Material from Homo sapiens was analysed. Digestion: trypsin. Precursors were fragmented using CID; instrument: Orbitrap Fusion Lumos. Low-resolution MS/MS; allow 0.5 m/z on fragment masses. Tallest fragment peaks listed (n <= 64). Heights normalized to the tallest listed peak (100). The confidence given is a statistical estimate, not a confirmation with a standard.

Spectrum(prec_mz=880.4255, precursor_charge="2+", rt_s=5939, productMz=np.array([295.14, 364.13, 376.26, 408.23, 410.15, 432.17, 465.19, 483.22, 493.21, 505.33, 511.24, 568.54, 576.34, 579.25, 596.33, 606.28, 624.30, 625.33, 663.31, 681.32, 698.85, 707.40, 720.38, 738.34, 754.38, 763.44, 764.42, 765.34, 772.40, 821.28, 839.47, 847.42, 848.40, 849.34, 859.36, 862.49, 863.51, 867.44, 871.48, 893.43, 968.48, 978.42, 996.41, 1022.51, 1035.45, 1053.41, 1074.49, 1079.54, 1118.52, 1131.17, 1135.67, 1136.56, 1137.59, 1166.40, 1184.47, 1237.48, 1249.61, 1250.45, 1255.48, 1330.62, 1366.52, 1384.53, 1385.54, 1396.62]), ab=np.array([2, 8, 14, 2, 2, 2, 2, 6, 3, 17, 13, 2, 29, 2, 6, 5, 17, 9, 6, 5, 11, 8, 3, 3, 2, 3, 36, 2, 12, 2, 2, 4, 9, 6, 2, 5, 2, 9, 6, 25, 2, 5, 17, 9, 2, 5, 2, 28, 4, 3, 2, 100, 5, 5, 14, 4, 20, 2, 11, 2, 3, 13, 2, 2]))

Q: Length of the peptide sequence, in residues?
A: Length: 14 residues.

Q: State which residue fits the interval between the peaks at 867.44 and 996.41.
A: The gap equals 128.97 and corresponds to glutamate (E), which has a residue mass of 129.04.

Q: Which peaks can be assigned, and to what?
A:
- y1, 376.26
- y2, 505.33
- y3, 576.34
- y4, 707.40
- y5, 764.42
- y6, 893.43
- y7, 1022.51
- y8, 1079.54
- y9, 1136.56
- y10, 1249.61
- y11++, 698.85
- y12++, 772.40
- b3, 364.13
- b4, 511.24
- b5, 624.30
- b6, 681.32
- b7, 738.34
- b8, 867.44
- b9, 996.41
- b10, 1053.41
- b11, 1184.47
- b12, 1255.48
- b13, 1384.53
- y9-H2O, 1118.52
- y12-H2O++, 763.44
- b4-H2O, 493.21
- b5-H2O, 606.28
- b6-H2O, 663.31
- b7-H2O, 720.38
- b9-H2O, 978.42
- b10-H2O, 1035.45
- b11-H2O, 1166.40
- b12-H2O, 1237.48
- b13-H2O, 1366.52
- a4, 483.22
- a5, 596.33
- p-H2O++, 871.48
- y5 13C, 765.34
- y9 13C, 1137.59
- y10 13C, 1250.45
- b13 13C, 1385.54

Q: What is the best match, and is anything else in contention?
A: TDFFIGGEEGMAEK(tmt) (confidence 99%)

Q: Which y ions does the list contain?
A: y1, y2, y3, y4, y5, y6, y7, y8, y9, y10, y11 and y12.